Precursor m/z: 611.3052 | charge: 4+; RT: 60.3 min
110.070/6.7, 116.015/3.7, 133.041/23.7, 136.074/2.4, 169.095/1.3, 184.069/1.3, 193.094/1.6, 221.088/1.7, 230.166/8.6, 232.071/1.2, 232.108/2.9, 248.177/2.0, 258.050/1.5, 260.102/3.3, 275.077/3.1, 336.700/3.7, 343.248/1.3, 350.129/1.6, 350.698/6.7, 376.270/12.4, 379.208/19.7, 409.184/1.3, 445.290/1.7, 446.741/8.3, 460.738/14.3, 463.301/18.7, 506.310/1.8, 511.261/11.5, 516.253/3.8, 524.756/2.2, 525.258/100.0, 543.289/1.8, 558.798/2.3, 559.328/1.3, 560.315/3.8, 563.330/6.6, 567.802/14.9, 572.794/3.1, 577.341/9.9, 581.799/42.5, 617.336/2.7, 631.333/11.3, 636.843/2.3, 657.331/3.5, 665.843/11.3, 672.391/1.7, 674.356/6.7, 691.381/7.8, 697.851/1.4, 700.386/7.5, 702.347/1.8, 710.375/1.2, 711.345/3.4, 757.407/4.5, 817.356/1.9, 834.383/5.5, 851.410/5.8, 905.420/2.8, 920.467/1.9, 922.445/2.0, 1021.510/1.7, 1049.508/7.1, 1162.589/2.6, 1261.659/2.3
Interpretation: (+229.16)-LYGHGYEIVC(+57.02)VAC(+57.02)NNSK(+229.16)
Assignment confidence: very high, 99%
PTMs: a TMT 6/10/11-plex tag on the N-terminus, carbamidomethylation on C10, carbamidomethylation on C13 and a TMT 6/10/11-plex tag on K17; Molecular formula: C101[13C]8H170N26[15N]2O31S2; Monoisotopic mass: 2441.2237 Da; Precursor mass error: -13.1 ppm; Share of listed intensity explained: 85%; From protein: Elongator complex protein 2 (Elp2, Q91WG4); Location: 563-579; Species: Mus musculus; Precursor neutral mass: 2441.192 Da; Residues the ladder does not order: none
Identified fragments:
110.070/6.7 [immonium H], 116.015/3.7 [?], 133.041/23.7 [immonium C(cam)], 136.074/2.4 [immonium Y], 169.095/1.3 [?], 184.069/1.3 [?], 193.094/1.6 [internal YG-CO], 221.088/1.7 [internal YG], 230.166/8.6 [tag ion], 232.071/1.2 [internal AC(+57.02)], 232.108/2.9 [internal VC(+57.02)-CO], 248.177/2.0 [?], 258.050/1.5 [?], 260.102/3.3 [internal VC(+57.02)], 275.077/3.1 [internal C(+57.02)N], 336.700/3.7 [?], 343.248/1.3 [b1+], 350.129/1.6 [internal GYE], 350.698/6.7 [b4++], 376.270/12.4 [y1+], 379.208/19.7 [b5++], 409.184/1.3 [?], 445.290/1.7 [y2-H2O+], 446.741/8.3 [?], 460.738/14.3 [b6++], 463.301/18.7 [y2+], 506.310/1.8 [b2+], 511.261/11.5 [y7++], 516.253/3.8 [b7-H2O++], 524.756/2.2 [?], 525.258/100.0 [b7++], 543.289/1.8 [?], 558.798/2.3 [?], 559.328/1.3 [y3-H2O+], 560.315/3.8 [y3-NH3+], 563.330/6.6 [b3+], 567.802/14.9 [?], 572.794/3.1 [b8-H2O++], 577.341/9.9 [y3+], 581.799/42.5 [b8++], 617.336/2.7 [?], 631.333/11.3 [b9++], 636.843/2.3 [?], 657.331/3.5 [?], 665.843/11.3 [?], 672.391/1.7 [a4+], 674.356/6.7 [y4-NH3+], 691.381/7.8 [y4+], 697.851/1.4 [?], 700.386/7.5 [b4+], 702.347/1.8 [b10-H2O++], 710.375/1.2 [?], 711.345/3.4 [b10++], 757.407/4.5 [b5+], 817.356/1.9 [?], 834.383/5.5 [y5-NH3+], 851.410/5.8 [y5+], 905.420/2.8 [y6-NH3+], 920.467/1.9 [b6+], 922.445/2.0 [y6+], 1021.510/1.7 [y7+], 1049.508/7.1 [b7+], 1162.589/2.6 [b8+], 1261.659/2.3 [b9+]

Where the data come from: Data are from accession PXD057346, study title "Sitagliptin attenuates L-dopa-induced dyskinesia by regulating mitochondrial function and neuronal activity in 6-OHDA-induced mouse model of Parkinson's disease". Organism(s): Mus musculus. Sample details: run type: fraction series; material: striatum; mixed conditions: vehicle + L-dopa and sitagliptin + L-dopa; fraction: fraction 11. The digesting enzyme was trypsin. Instrument used: Orbitrap Exploris 240. Fragmentation used: HCD.